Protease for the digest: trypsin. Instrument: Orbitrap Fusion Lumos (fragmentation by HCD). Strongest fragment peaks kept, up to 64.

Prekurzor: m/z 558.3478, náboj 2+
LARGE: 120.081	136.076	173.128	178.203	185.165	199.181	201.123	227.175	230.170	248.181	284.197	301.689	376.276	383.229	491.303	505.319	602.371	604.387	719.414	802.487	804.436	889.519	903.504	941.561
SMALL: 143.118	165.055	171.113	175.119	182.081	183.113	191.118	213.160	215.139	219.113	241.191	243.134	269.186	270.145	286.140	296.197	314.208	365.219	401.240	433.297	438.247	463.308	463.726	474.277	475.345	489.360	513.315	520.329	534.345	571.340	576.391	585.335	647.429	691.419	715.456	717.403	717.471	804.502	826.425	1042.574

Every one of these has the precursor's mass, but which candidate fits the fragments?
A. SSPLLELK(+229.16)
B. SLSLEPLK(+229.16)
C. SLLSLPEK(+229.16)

Answer: C
b and y ions matched to peaks: 2 for A, 5 for B and 8 for C.

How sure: near certain
Fragment ions: 173.13 is a2 | 183.11 is b2-H2O | 201.12 is b2 | 230.17 is intact tag | 296.20 is b3-H2O | 314.21 is b3 | 376.28 is y1 | 383.23 is b4-H2O | 401.24 is b4 | 505.32 is y2 | 602.37 is y3 | 715.46 is y4 | 802.49 is y5